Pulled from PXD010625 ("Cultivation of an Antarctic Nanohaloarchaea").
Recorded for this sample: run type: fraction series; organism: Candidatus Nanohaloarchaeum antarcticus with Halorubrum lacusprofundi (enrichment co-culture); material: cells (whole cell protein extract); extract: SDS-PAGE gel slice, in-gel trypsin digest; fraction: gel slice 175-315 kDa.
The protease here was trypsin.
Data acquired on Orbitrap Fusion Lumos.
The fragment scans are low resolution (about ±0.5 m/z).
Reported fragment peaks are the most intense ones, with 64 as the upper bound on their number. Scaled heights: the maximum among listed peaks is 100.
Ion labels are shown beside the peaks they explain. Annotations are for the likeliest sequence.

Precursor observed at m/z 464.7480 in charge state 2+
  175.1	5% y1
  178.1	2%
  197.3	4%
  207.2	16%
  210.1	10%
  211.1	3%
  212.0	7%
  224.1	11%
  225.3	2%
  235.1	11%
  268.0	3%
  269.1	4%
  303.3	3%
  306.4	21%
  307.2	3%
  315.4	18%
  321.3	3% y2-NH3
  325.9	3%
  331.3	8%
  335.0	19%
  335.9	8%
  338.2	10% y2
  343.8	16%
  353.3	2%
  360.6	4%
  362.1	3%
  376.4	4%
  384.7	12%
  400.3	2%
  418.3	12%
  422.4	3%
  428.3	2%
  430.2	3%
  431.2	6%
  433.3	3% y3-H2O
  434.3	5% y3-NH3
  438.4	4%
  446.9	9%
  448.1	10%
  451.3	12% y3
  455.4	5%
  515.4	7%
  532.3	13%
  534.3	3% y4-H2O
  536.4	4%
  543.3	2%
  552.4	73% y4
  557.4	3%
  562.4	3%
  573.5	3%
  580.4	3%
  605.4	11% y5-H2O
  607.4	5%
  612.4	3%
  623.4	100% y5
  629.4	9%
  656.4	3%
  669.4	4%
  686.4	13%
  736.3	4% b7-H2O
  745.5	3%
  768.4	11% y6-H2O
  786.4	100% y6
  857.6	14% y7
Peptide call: AAYATLYR
Reliability: high, 99%
Chemical formula: C43H65N11O12 | Matched intensity: 52% | Bond coverage: 7 of 7 | Observed mass: 927.481 Da | Residues whose order the peaks leave open: none